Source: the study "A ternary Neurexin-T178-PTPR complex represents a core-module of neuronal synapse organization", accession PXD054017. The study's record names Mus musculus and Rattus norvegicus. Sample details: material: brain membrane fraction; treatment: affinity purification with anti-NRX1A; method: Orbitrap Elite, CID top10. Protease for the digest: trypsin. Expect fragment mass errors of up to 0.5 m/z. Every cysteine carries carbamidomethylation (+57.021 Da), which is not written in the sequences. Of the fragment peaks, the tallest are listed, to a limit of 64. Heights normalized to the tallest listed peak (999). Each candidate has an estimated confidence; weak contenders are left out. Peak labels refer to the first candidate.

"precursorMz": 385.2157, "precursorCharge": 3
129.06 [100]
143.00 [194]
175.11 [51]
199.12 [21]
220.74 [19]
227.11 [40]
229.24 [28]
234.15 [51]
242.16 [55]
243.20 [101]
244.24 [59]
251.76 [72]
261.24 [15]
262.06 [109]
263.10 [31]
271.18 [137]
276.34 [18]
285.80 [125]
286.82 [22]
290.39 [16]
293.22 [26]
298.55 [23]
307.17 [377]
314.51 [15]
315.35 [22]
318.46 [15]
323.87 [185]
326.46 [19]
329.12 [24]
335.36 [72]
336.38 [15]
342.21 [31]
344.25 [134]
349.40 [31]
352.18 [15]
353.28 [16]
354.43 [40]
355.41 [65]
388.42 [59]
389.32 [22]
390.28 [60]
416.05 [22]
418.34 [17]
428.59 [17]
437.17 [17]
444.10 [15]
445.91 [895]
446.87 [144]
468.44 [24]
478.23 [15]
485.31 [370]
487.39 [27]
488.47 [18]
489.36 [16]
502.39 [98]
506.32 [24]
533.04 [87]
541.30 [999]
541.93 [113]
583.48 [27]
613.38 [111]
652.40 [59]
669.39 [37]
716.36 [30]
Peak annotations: 315.35 [y3 +PAK]; 541.30 [y5 +PE]; 271.18 [y5(2+)]; 669.39 [y6 +Q]; 335.36 [y6(2+)]; 485.31 [b4]; 243.20 [b4(2+)]; 613.38 [b5 +Q]; 307.17 [b5(2+)]; 227.11 [b2-NH3]; 344.25 [a3]; 129.06 [a1 or y1-H2O]
Sequence: RSQLQPEPAK
P(correct): 0.85
Close rivals: QAARGGAGRPGR, probability 0.10
Mods: none
Elemental formula: C49H84N16O16
Calculated monoisotopic mass: 1152.6251 Da
Intensity explained: 44%
Bonds covered: 3 of 9
Observed mass: 1152.625 Da